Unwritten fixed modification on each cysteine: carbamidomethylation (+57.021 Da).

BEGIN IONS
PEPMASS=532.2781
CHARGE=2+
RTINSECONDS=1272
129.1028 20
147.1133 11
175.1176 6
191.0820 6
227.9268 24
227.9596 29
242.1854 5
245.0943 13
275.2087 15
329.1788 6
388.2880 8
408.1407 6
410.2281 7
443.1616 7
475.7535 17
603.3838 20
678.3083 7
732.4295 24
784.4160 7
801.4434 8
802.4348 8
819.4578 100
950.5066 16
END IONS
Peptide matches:
1) [Acetyl]-AMSESQLKK (prob. 99%)
Molecular formula: C44H78N12O16S | Mass error: +3.5 ppm | Explained intensity: 76% | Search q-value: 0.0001 | Species: Heterocephalus glaber | Neutral mass: 1062.542 Da
Explained peaks:
y1-18	129.1028
y1	147.1133
int(LK)	242.1854
b2	245.0943
y2	275.2087
y3	388.2880
y7(2+)	410.2281
b4-18	443.1616
y8(2+)	475.7535
y5	603.3838
y6	732.4295
y7-18	801.4434
y7-17	802.4348
y7	819.4578
y8	950.5066

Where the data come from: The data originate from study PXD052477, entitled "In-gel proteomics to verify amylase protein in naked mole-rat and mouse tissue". Species listed for the study: Mus musculus and Heterocephalus glaber. The sample: extract: in-gel tryptic digest. Protease for the digest: trypsin. Instrument used: Orbitrap Exploris 480. Fragmentation used: HCD.